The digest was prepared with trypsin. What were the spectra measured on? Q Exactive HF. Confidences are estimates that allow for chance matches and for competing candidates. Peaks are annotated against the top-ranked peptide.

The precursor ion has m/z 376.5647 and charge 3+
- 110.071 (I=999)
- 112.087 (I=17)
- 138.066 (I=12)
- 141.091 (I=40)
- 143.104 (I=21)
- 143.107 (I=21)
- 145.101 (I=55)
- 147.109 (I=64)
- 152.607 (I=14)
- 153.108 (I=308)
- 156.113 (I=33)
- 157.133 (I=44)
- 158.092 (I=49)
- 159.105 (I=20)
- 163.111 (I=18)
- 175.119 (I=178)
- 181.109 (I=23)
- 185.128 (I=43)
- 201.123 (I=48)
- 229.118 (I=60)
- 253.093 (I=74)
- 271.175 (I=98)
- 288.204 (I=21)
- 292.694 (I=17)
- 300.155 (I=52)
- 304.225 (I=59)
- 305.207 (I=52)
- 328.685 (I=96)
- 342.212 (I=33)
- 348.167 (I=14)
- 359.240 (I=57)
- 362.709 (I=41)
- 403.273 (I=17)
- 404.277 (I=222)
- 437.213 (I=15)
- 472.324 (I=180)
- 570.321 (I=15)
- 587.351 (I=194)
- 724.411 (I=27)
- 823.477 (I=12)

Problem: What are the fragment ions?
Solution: 175.119 = y1, 288.204 = y2, 359.240 = y3, 472.324 = y4, 587.351 = y5, 724.411 = y6, 362.709 = y6^2, 404.277 = b1, 271.175 = b2^2, 328.685 = b3^2, 158.092 = y1-NH3, 342.212 = y3-NH3, 570.321 = y5-NH3, 157.133 = LA-CO internal, 185.128 = LA internal, 201.123 = DL-CO internal, 229.118 = DL internal, 253.093 = HD internal, 300.155 = DLA internal, 437.213 = HDLA internal, 110.071 = imm. H, 112.087 = imm. R-NH3

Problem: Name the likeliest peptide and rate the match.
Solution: [+304.2054]-VHDLALR
Certainty: very strong

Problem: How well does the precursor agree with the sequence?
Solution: A theoretical m/z of 376.5661 puts the error at -3.8 ppm.

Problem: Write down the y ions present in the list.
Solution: y1, y2, y3, y4, y5 and y6.

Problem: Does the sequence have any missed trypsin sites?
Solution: Missed sites: 0.